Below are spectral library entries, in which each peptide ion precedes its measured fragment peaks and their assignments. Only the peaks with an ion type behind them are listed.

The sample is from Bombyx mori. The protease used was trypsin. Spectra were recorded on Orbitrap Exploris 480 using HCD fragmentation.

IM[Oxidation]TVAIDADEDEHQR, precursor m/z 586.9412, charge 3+
157.135	38 [int AI-CO]
159.078	8 [int DA-CO]
171.114	13 [int VA]
173.130	61 [int TV-CO]
175.120	43 [y1+]
183.114	11 [int TV-H2O]
185.130	16 [int AI]
187.073	7 [int DA]
197.130	13 [b2-CH4SO+]
201.125	48 [int TV]
229.120	11 [int ID]
231.081	6 [int M[Oxidation]T-H2O]
249.093	20 [int M[Oxidation]T]
254.152	8 [int TVA-H2O]
261.129	38 [b2+]
272.163	38 [int TVA]
300.158	18 [int AID]
302.101	7 [int DAD]
303.180	20 [y2+]
344.166	14 [b3-H2O+]
348.160	10 [int M[Oxidation]TV]
362.177	12 [b3+]
398.176	7 [y6-H2O++]
407.182	6 [y6++]
419.197	10 [int M[Oxidation]TVA]
440.241	23 [y3+]
464.693	6 [y7++]
500.210	14 [y8++]
551.273	6 [y4-H2O+]
557.727	22 [y9++]
569.283	35 [y4+]
614.267	12 [y10++]
649.790	18 [y11++]
684.310	27 [y5+]
699.324	6 [y12++]
795.346	10 [y6-H2O+]
813.354	32 [y6+]
928.381	42 [y7+]
999.420	49 [y8+]
1097.423	8 [y9-NH3+]
1114.448	100 [y9+]
1227.535	26 [y10+]
1298.572	41 [y11+]
ID confidence: 99%